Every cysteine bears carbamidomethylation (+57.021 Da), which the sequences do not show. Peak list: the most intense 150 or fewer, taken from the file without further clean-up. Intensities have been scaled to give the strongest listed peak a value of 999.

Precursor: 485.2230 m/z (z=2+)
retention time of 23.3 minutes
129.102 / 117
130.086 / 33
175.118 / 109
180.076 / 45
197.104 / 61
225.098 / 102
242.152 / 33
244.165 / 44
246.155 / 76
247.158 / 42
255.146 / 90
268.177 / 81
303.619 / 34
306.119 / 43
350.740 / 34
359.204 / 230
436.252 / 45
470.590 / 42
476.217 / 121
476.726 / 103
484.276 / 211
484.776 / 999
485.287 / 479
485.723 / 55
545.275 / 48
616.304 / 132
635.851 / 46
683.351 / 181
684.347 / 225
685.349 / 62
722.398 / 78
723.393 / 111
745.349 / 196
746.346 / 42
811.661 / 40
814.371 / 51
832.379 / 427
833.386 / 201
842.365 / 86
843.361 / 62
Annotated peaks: 175.118 [y1]; 359.204 [y3]; 616.304 [y6]; 745.349 [y7]; 832.379 [y8]; 225.098 [b2]; 255.146 [y2-NH3]; 814.371 [y8-H2O]; 197.104 [a2]; 476.217 [precursor-H2O++]; 746.346 [y7 iso1]; 833.386 [y8 iso1]
Candidate: HSEAADSPR (0.99)
Mods: none; Chemical formula: C38H60N14O16; Mass error: +0.3 ppm; Explained intensity: 34%; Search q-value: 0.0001; Protein match: Transcription termination factor 2 (TTF2, Q9UNY4); Organism: Homo sapiens; Residues whose order the peaks leave open: A4-D6, S7-P8

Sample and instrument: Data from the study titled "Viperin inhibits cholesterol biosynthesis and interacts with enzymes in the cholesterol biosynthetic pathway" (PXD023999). In terms of species, the sample is from Homo sapiens. Digestion was done with trypsin. Tandem mass spectra were obtained on Orbitrap Fusion by means of HCD fragmentation.